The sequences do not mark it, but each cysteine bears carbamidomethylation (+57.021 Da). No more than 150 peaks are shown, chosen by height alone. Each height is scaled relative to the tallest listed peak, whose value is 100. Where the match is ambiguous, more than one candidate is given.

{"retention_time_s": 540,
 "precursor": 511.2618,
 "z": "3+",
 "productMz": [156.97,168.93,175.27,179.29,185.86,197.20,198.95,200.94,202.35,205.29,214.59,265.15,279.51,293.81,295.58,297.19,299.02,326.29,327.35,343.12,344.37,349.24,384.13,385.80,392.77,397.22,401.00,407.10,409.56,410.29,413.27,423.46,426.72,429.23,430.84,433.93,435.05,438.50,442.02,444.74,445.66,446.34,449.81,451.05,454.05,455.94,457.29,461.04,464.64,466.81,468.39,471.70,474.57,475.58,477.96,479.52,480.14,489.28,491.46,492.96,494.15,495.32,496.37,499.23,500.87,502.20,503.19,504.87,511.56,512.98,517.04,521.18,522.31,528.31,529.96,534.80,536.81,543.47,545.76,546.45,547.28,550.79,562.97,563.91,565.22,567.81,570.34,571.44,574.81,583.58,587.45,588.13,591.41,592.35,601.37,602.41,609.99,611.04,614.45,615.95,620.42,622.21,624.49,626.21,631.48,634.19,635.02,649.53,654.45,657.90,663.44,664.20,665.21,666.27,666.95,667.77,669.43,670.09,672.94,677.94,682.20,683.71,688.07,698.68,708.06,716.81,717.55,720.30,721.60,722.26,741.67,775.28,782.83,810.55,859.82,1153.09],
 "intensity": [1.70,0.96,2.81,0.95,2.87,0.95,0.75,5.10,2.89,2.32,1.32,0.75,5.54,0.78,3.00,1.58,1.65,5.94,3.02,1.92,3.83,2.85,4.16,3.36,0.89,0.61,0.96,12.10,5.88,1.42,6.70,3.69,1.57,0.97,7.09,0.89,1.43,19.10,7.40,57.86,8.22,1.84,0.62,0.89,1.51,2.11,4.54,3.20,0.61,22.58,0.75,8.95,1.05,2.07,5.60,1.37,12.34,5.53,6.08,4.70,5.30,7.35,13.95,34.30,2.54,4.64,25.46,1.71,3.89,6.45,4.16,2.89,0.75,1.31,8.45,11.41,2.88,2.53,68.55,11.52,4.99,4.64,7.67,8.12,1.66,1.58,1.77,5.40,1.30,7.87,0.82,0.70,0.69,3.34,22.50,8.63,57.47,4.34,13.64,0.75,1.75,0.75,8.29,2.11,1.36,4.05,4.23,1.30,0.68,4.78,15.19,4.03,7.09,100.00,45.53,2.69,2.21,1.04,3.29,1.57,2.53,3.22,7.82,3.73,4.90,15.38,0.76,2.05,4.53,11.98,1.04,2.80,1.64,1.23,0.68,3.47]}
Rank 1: VTIQGTGGHGSQPHR - 99%
Intensity explained: 44%
Bonds covered: 8 of 14
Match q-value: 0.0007
Protein match: Amidohydrolase (C8U37_10158, A0A2T5IQY2)
Measured neutral mass: 1530.764 Da
Order not fixed by the main ion series: G8-G10, S11-R15
Labelled peaks:
624.49	y5
438.50	y8++
466.81	y9++
545.76	y11++
609.99	y12++
407.10	y12+++
666.27	y13++
444.74	y13+++
716.81	y14++
499.23	b5
663.44	y6-H2O

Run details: Organism of origin: Trichococcus patagoniensis. Cells lysed by French press; 40 µg protein run briefly on SDS gel, Coomassie stained, reduced and carbamidomethylated, cut into 4 slices, in-gel trypsin digestion; nanoLC–LTQ-Orbitrap XL MS/MS. Recorded for this sample: strain: DSM 18806T; material: cells; treatment: growth at 30 °C; extract: French press lysate, in-gel tryptic digest; fraction: gel slice b. Digest: trypsin. Acquired with CID fragmentation. MS2 resolution: low (0.5 m/z tolerance).